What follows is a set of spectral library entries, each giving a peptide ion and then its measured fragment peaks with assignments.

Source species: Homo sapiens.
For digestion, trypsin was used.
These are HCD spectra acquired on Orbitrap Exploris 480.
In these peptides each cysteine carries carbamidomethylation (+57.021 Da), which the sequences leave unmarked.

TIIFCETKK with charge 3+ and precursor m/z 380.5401
(110.0706, 7)
(116.0163, 1)
(120.0801, 38) (Imm-F)
(126.1278, 2)
(129.1016, 22) (y1-H2O)
(130.0860, 6) (y1-NH3)
(133.0424, 3) (Imm-C(cam))
(136.0743, 1)
(142.1218, 9)
(143.1170, 6)
(147.1118, 9) (y1)
(165.1018, 5)
(169.1331, 4)
(170.3272, 1)
(170.3982, 1)
(175.1190, 3)
(187.1430, 100) (a2)
(197.1279, 2) (b2-H2O)
(199.1792, 9) (II-CO internal)
(212.1396, 2) (TK-H2O internal)
(215.1374, 10) (b2)
(227.1755, 2) (II internal)
(230.1496, 10) (TK internal)
(233.1633, 22) (IF-CO internal)
(257.1372, 2)
(261.1584, 3) (IF internal)
(262.0859, 1) (CE-CO internal)
(268.1651, 2)
(275.2055, 6) (y2)
(280.1116, 2) (FC-CO internal)
(290.0784, 5) (CE internal)
(308.1044, 6) (FC internal)
(333.1659, 3) (y5(2+))
(346.1408, 1)
(373.1158, 2) (CET-H2O internal)
(376.2543, 9) (y3)
(391.1278, 6) (CET internal)
(406.6995, 10) (y6(2+))
(421.1888, 1) (IFC internal)
(437.1466, 4) (FCE internal)
(463.2428, 2) (y7(2+))
(468.3348, 1)
(473.2775, 2)
(476.2647, 3)
(477.2745, 1)
(487.2869, 4) (y4-H2O)
(501.2076, 1)
(505.2938, 7) (y4)
(519.2181, 2) (CETK internal)
(520.1862, 2)
(537.2372, 2)
(538.1969, 3) (FCET internal)
(546.3401, 2)
(575.3275, 2)
(623.3292, 4)
(647.3177, 3) (y5-H2O)
(648.2958, 4) (y5-NH3)
(662.3626, 2)
(665.1821, 2)
(665.3252, 31) (y5)
(684.3056, 2)
(794.3894, 3) (y6-H2O)
(812.3922, 36) (y6)
(925.4734, 2) (y7)
Est. probability: 99%

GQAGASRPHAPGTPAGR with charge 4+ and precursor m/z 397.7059
(110.0707, 85) (Imm-H)
(112.0860, 18) (Imm-R-NH3)
(120.0801, 45)
(129.0652, 34)
(129.1015, 88)
(130.0856, 36)
(136.0750, 17)
(141.1019, 13)
(146.0594, 48)
(147.1119, 49)
(152.0334, 18)
(155.0802, 30)
(158.0917, 15) (a2)
(166.0605, 19)
(169.0600, 42) (b2-NH3)
(169.0964, 13)
(171.0758, 12)
(175.1179, 90) (y1)
(177.1019, 18)
(181.1091, 25)
(186.0865, 51) (b2)
(192.0758, 23)
(195.1125, 13)
(199.1791, 29)
(200.6178, 73) (y4(2+))
(209.1025, 66)
(232.1393, 15) (y2)
(238.1189, 12)
(240.1342, 13)
(251.1482, 13)
(268.1292, 19)
(272.1703, 30)
(286.1497, 12) (y3-NH3)
(303.1759, 60) (y3)
(312.1758, 75)
(316.1758, 15)
(325.1810, 35)
(328.1786, 15) (y7(2+))
(337.2219, 19)
(339.1741, 32)
(344.1221, 38)
(374.6955, 15)
(381.2147, 21)
(388.2015, 25)
(394.6933, 14)
(400.2282, 100) (y4)
(457.2009, 49)
(501.2374, 29)
(558.2952, 27) (y6)
(566.2390, 14)
(567.2368, 45)
(583.3334, 14)
(584.3443, 43)
(585.3472, 87)
(589.3630, 13)
(614.3232, 14)
(616.3268, 17)
(649.3473, 15)
(655.3503, 44) (y7)
(666.3492, 19) (y14(2+))
(677.3434, 24)
(680.3221, 28)
(720.3910, 19)
(748.3767, 21)
Est. probability: 99%

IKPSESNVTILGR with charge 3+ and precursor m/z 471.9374
(110.0709, 3)
(120.0798, 5)
(129.1015, 100)
(130.0864, 4)
(136.0749, 12)
(147.1117, 8)
(157.0963, 3)
(157.1327, 11)
(158.0912, 6) (y1-NH3)
(169.1326, 9)
(173.1274, 3)
(175.1180, 17) (y1)
(185.0904, 5)
(185.1277, 3)
(186.1228, 3)
(187.1429, 49)
(197.1272, 6)
(198.1229, 3)
(199.1792, 28)
(202.0816, 3)
(215.1127, 7) (y2-NH3)
(215.1379, 11)
(216.1333, 15)
(226.1171, 3)
(227.1745, 9)
(232.1384, 13) (y2)
(235.1434, 4)
(242.1842, 6) (b2)
(255.1445, 3)
(260.1966, 3)
(261.1547, 5)
(296.1234, 4) (PSE-H2O internal)
(314.1321, 4) (PSE internal)
(328.1952, 5) (y3-NH3)
(345.2224, 33) (y3)
(357.1729, 7)
(422.2375, 6)
(447.2291, 9)
(458.3060, 34) (y4)
(480.1700, 3)
(486.2814, 4)
(497.1945, 3)
(515.2075, 11) (PSESN internal)
(515.3206, 3)
(534.2596, 22)
(559.3526, 59) (y5)
(595.3181, 3)
(614.2719, 5) (PSESNV internal)
(617.3221, 7)
(647.3434, 12)
(658.4276, 5)
(671.3002, 3)
(680.3508, 4)
(730.4059, 22)
(739.3630, 3) (b7-NH3)
(746.4122, 6)
(747.4348, 3)
(756.3840, 14) (b7)
(759.4222, 4)
(826.4410, 3)
(843.4628, 63)
(855.4504, 3) (b8)
(1058.5753, 6)
(1075.5709, 3) (y10)
Est. probability: 99%